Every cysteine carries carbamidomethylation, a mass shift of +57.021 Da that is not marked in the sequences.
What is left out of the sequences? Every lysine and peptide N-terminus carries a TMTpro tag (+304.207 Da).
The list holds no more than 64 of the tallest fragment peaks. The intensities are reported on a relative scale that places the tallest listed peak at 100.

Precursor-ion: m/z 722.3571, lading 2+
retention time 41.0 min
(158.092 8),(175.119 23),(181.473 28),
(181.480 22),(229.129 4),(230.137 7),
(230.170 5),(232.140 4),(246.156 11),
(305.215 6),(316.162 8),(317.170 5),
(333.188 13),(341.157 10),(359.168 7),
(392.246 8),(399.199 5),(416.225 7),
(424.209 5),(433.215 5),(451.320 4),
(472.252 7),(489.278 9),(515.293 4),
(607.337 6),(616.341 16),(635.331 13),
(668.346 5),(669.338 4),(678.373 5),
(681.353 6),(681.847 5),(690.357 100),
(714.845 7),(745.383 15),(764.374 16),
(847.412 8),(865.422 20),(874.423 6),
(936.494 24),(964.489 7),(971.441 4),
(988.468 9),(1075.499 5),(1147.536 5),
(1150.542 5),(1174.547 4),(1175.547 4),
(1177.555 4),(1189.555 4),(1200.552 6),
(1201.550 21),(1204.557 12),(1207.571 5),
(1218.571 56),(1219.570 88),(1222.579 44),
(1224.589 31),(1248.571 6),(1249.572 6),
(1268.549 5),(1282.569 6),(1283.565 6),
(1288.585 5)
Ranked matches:
#1 SNEETVM(ox)SAR, 99%
Modified residues: oxidation on M7 | Elemental formula: C51[13C]7H99N15[15N]2O23S | Theoretical neutral mass: 1442.6996 Da | Backbone bonds with an ion: 8 of 9 | Protein: Nuclear speckle splicing regulatory protein 1 (Nsrp1, Q5NCR9) | Measured neutral mass: 1442.700 Da | Stretches of unproven order: N2-E3
Annotated peaks:
158.092,y1-NH3
175.119,y1
229.129,y2-NH3
246.156,y2
305.215,cleaved tag
316.162,y3-NH3
333.188,y3
392.246,b1
416.225,y4-CH4SO
515.293,y5-CH4SO
607.337,a3
616.341,y6-CH4SO
635.331,b3
690.357,prec-CH4SO++
745.383,y7-CH4SO
764.374,b4
847.412,b5-H2O
865.422,b5
874.423,y8-CH4SO
936.494,a6
964.489,b6
988.468,y9-CH4SO

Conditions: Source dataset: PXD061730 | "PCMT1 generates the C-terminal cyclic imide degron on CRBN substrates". The study covers Homo sapiens and Mus musculus. Sample details: run type: fraction series; material: hippocampus; tmt channels: wild type and Crbn knockout mice (4 each); fraction: 7. Protein digestion was performed with trypsin. Precursors were fragmented using HCD; instrument: Orbitrap Eclipse.